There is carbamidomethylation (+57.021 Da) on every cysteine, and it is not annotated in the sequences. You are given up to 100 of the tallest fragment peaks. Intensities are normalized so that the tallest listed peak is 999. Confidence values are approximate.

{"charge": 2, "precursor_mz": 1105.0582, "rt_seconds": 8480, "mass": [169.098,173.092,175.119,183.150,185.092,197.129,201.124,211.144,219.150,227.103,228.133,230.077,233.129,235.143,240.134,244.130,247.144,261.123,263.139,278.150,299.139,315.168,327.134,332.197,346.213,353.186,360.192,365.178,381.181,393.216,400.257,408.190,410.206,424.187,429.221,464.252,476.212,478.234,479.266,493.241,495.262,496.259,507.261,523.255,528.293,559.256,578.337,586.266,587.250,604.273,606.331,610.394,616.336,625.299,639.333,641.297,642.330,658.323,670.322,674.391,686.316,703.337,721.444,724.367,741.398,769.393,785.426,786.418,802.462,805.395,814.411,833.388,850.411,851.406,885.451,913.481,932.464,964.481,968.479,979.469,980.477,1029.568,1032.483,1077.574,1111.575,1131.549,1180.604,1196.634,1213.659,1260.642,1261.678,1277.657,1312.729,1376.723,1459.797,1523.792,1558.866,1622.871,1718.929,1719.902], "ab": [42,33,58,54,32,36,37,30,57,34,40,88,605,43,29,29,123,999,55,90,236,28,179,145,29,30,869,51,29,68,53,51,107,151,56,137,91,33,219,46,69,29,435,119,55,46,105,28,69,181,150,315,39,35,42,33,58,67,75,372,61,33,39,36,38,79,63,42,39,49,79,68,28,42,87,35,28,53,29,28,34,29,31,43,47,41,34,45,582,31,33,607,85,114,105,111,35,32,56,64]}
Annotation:
a2 299.139
b2 327.134
VFV internal 346.213
PYV internal 360.192
y3 393.216
y4-CH4SO 400.257
YVF internal 410.206
b3 424.187
y4 464.252
PSYQ internal 476.212
PYVF internal 507.261
YPYV internal 523.255
a4 559.256
b4 587.250
PSYQQ internal 604.273
PYVFV internal 606.331
y6-CH4SO 610.394
y11²⁺ 639.333
a5 658.323
y6 674.391
b5 686.316
y7-NH3 785.426
a6 805.395
b6 833.388
y8-NH3 913.481
b7 932.464
y9-CH4SO 1029.568
y10 1180.604
y11-CH4SO 1213.659
y11 1277.657
y12-CH4SO 1312.729
y12 1376.723
y13-CH4SO 1459.797
y13 1523.792
y14-CH4SO 1558.866
y14 1622.871
Ranked matches:
1) YYPYVFVPSYQQPIAM[+15.9949]VK (0.99)
Formula: C108H153N21O27S
Monoisotopic mass: 2208.0966 Da
Precursor mass error: +2.4 ppm
Intensity explained: 54%
From protein: Probable sodium/potassium-transporting ATPase subunit beta-3 (nkb-3, Q9XUY5)
Location: 251-268
Taxon: Caenorhabditis elegans
Neutral mass: 2208.102 Da

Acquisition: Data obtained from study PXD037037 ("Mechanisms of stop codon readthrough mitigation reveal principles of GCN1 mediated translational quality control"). Organisms in this study: Caenorhabditis elegans and Homo sapiens. The sample was digested using trypsin. Precursors were fragmented using HCD; instrument: Q Exactive HF.